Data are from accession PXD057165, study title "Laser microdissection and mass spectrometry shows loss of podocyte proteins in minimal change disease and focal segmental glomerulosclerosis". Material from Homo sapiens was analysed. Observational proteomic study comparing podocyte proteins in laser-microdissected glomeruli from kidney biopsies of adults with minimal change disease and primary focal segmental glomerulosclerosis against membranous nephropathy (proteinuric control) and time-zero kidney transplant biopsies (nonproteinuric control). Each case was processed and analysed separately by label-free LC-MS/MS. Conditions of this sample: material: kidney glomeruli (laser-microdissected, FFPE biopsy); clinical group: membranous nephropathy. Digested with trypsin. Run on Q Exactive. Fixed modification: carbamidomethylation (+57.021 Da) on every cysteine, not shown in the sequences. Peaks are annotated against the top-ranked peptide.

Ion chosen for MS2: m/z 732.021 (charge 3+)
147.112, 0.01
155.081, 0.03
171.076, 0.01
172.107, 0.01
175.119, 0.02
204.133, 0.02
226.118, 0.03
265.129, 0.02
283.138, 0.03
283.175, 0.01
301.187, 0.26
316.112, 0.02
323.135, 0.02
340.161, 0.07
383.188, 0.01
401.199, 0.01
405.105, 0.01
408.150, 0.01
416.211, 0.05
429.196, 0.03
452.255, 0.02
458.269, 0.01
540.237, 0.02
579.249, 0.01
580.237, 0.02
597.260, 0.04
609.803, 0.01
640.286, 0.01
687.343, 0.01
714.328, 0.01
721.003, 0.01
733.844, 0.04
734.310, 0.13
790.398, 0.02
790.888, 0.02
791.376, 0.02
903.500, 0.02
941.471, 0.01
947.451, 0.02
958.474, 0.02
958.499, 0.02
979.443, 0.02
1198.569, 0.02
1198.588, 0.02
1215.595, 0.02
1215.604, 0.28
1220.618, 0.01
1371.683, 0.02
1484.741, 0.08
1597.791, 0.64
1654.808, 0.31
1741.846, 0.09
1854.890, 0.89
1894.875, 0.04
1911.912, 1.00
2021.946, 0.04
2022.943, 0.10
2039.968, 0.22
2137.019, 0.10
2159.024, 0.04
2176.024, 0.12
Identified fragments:
y1: 175.119
y4: 458.269
y9: 958.499
y12: 1215.604
y14: 1371.683
y15: 1484.741
y16: 1597.791
y17: 1654.808
y18: 1741.846
y19: 1854.890
y20: 1911.912
y21: 2039.968
y22: 2137.019
b2: 155.081
b3: 283.138
b4: 340.161
b6: 540.237
b7: 597.260
b11: 979.443
y9-17: 941.471
y12-17: 1198.588
y16-18^2+: 790.398
y16-17^2+: 790.888
y20-17: 1894.875
y20-18^2+: 947.451
y21-18: 2021.946
y21-17: 2022.943
b3-18: 265.129
b4-17: 323.135
b7-18: 579.249
b7-17: 580.237
int. GP[+15.9949]: 171.076
int. PQ: 226.118
Assignment: GPQGP[+15.9949]SGP[+15.9949]P[+15.9949]GVP[+15.9949]GSP[+15.9949]GSSRP[+15.9949]GLR (75%)